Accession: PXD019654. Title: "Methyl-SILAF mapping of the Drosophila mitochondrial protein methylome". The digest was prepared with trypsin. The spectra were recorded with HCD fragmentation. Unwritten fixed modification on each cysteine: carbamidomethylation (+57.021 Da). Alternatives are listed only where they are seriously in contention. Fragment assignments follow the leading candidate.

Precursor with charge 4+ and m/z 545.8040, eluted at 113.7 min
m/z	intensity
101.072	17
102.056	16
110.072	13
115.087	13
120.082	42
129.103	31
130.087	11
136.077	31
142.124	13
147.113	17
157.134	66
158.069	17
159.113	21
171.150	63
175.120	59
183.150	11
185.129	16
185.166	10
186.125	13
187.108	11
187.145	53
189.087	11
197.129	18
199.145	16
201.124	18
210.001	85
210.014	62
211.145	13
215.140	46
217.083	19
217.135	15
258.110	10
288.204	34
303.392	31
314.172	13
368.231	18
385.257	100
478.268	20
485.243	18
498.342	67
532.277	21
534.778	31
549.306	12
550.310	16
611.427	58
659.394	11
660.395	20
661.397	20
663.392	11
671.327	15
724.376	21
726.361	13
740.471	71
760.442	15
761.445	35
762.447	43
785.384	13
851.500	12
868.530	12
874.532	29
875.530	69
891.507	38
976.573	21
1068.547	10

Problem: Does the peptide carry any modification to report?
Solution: No.

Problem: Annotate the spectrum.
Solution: 175.120 (y1 +R) | 288.204 (y2 +L) | 385.257 (y3 +P) | 498.342 (y4 +L) | 611.427 (y5 +I) | 740.471 (y6 +E) | 868.530 (y7 +Q) | 726.361 (b7) | 485.243 (b9^2 +KD) | 1068.547 (b10 +V) | 534.778 (b10^2) | 785.384 (b14^2) | 368.231 (y3-NH3) | 851.500 (y7-NH3) | 101.072 (imm(Q)) | 102.056 (imm(E)) | 120.082 (imm(F))

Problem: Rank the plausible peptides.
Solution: GRAPQSEKDVPFQEILPLR
Estimated confidence: secure
Competing matches: n/a